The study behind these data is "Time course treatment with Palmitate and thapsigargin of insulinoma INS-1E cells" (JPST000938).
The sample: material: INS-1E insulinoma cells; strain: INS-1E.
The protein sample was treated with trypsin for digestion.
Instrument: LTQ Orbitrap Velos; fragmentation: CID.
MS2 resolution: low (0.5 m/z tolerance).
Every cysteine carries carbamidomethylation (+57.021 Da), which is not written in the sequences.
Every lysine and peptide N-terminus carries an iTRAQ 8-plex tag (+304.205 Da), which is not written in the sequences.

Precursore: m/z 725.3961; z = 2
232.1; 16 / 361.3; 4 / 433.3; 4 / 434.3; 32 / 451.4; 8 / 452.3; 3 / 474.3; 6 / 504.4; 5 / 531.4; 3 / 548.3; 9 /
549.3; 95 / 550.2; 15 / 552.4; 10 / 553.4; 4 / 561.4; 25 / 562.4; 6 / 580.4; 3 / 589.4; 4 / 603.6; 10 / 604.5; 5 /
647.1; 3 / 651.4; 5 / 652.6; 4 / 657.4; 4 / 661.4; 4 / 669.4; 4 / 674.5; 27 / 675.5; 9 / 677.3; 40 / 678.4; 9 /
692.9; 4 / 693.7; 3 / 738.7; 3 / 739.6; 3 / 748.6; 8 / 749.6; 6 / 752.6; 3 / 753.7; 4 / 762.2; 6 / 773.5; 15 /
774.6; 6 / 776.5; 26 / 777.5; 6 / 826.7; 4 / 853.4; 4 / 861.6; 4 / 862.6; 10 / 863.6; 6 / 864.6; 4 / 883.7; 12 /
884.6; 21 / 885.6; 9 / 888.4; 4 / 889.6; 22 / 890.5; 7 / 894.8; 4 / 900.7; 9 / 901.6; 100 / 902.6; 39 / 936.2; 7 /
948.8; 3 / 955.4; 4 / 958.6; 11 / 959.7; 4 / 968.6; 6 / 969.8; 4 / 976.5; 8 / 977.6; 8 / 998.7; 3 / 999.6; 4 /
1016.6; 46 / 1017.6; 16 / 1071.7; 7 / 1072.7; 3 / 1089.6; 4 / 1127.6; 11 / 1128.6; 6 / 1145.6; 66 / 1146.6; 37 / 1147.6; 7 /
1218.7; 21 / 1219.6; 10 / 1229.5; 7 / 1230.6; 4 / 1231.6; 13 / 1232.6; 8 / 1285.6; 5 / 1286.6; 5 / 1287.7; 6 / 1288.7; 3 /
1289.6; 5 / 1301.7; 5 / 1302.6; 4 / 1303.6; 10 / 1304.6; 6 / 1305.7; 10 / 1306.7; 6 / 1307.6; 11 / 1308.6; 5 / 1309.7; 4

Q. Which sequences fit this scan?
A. EDQVLSLEGR [99%]

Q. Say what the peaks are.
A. {"y2": 232.1, "y3": 361.3, "b1": 434.3, "y8(2+)": 451.4, "y4": 474.3, "b2-18": 531.4, "b2": 549.3, "b2 13C": 550.2, "y5": 561.4, "y5 13C": 562.4, "y6": 674.5, "y6 13C": 675.5, "b3": 677.3, "b3 13C": 678.4, "a4": 748.6, "y7": 773.5, "y7 13C": 774.6, "b4": 776.5, "b4 13C": 777.5, "a5": 861.6, "y8-17": 884.6, "y8-17 13C": 885.6, "b5": 889.6, "b5 13C": 890.5, "y8": 901.6, "y8 13C": 902.6, "b6-18": 958.6, "b6": 976.5, "y9-18": 998.7, "y9-17": 999.6, "y9": 1016.6, "y9 13C": 1017.6, "b7-18": 1071.7, "b7": 1089.6, "b8": 1218.7, "b8 13C": 1219.6}